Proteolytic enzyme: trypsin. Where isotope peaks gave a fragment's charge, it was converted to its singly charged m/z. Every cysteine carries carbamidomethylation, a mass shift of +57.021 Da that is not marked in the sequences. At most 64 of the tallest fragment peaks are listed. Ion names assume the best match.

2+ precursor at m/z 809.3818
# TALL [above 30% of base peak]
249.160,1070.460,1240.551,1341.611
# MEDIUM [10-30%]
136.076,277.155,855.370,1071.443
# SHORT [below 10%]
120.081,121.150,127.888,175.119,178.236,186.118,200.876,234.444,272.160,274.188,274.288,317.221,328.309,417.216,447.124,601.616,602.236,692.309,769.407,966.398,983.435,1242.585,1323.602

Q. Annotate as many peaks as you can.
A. 175.119 [y1], 274.188 [y2], 692.309 [y5], 855.370 [y6], 983.435 [y7], 1070.460 [y8], 1240.551 [y10], 1341.611 [y11], 277.155 [b2], 966.398 [y7-NH3], 1323.602 [y11-H2O], 417.216 [b4-H2O], 249.160 [a2], 272.160 [ITG internal], 136.076 [immonium Y]

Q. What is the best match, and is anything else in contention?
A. YITGLSQYECEVR
Match confidence: 99%
Competing matches: n/a